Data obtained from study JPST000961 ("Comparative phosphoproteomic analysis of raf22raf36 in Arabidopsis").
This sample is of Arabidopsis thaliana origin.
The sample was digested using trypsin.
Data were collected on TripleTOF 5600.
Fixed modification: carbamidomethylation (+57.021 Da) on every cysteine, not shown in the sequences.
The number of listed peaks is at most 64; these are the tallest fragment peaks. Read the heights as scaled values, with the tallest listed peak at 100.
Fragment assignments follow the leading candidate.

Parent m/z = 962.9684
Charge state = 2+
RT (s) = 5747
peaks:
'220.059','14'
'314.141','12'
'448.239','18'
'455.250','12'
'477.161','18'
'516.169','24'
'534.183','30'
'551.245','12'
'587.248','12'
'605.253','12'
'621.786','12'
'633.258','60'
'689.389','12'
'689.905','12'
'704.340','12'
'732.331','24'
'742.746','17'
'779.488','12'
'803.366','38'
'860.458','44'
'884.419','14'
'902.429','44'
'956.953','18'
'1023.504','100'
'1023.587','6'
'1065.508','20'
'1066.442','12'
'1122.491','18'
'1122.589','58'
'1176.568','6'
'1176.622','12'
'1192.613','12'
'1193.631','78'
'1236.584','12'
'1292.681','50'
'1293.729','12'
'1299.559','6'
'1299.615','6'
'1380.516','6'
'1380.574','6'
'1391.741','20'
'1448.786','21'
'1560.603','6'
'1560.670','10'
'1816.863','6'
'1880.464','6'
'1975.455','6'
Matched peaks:
448.239 → y4
689.389 → y7
860.458 → y9
1023.504 → y10
1122.589 → y11
1193.631 → y12
1292.681 → y13
1391.741 → y14
1448.786 → y15
477.161 → b4
534.183 → b5
633.258 → b6
732.331 → b7
803.366 → b8
902.429 → b9
1065.508 → b10
1236.584 → b12
1176.568 → y12-NH3
516.169 → b5-H2O
884.419 → b9-H2O
Top hit: (+42.01)-M(+15.99)EGTGVVAVYGNGAITEAK - 0.99
Modified residues: acetylation on the N-terminus and oxidation on M1 | Formula: C82H133N21O30S | Mass error: -1.3 ppm | Intensity explained: 71% | Precursor neutral mass: 1923.922 Da